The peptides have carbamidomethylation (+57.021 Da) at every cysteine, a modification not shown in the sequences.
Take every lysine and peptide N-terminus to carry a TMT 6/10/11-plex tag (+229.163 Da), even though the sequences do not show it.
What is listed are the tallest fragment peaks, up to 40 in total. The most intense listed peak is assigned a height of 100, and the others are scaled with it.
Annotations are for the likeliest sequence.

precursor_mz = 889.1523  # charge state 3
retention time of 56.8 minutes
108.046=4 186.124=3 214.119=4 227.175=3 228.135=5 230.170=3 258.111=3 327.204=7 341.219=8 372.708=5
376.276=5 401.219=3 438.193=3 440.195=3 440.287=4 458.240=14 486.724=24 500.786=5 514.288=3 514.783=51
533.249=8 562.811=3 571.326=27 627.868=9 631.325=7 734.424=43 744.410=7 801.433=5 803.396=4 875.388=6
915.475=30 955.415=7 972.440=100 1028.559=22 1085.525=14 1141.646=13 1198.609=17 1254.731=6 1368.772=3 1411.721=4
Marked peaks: 186.124 -> internal NV-CO | 214.119 -> internal NV | 227.175 -> internal IL | 228.135 -> internal NL | 230.170 -> tag ion | 327.204 -> internal LNV | 341.219 -> internal NIL | 438.193 -> y7++ | 440.195 -> internal PPNM | 440.287 -> internal LLNV | 486.724 -> y8++ | 533.249 -> y4 | 631.325 -> b4 | 744.410 -> b5 | 801.433 -> b6 | 875.388 -> y7 | 915.475 -> b7 | 955.415 -> y8-NH3 | 972.440 -> y8 | 1028.559 -> b8 | 1085.525 -> y9 | 1141.646 -> b9 | 1198.609 -> y10 | 1254.731 -> b10 | 1368.772 -> b11 | 1411.721 -> y12
Putative IDs:
* ADTNLGNILLNVLIPPNMPCTR [99%]
Chemical formula: C113[13C]4H198N31[15N]O34S2; Calculated mass: 2664.4294 Da; Error: +2.1 ppm; Explained intensity: 64%; Backbone bonds with an ion: 13 of 21; Stretches of unproven order: A1-N4, P16-M18, P19-R22

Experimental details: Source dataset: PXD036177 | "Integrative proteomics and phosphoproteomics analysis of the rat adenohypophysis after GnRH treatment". Biological source: Rattus norvegicus. Sample details: material: adenohypophysis; multiplexed conditions: negative control and GnRH (gonadorelin) treated. The digest was prepared with trypsin. Instrument: Q Exactive HF (fragmentation by HCD).